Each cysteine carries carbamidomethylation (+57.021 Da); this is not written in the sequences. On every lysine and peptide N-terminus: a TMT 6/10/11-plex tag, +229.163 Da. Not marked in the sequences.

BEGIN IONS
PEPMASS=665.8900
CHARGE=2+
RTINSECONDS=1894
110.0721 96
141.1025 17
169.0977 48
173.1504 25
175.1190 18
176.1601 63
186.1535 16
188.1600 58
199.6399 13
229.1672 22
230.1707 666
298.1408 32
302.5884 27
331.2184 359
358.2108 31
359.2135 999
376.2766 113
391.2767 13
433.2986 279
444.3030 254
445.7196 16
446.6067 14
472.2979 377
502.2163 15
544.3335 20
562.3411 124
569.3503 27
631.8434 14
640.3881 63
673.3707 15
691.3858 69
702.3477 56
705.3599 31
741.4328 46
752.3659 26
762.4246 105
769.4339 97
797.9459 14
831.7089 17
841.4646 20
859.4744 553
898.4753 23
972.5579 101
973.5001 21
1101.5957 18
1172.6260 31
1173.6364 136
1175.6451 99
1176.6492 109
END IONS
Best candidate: ELPAEEGK (almost certain, 99%)
Explained intensity: 82% | Bond coverage: 7 of 7 | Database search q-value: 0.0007 | Precursor neutral mass: 1329.765 Da
Ion assignments: 376.2766 y1; 433.2986 y2; 562.3411 y3; 691.3858 y4; 762.4246 y5; 859.4744 y6; 972.5579 y7; 359.2135 b1; 472.2979 b2; 569.3503 b3; 640.3881 b4; 769.4339 b5; 898.4753 b6; 544.3335 y3-H2O; 673.3707 y4-H2O; 841.4646 y6-H2O; 331.2184 a1; 444.3030 a2; 741.4328 a5; 141.1025 int(PA-CO); 169.0977 int(PA); 298.1408 int(PAE); 230.1707 tag ion

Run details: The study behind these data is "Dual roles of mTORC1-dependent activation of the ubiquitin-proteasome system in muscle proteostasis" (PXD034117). The material is from Mus musculus. Experimental condition: material: skeletal muscle. Protease for the digest: trypsin. Instrument used: Q Exactive HF.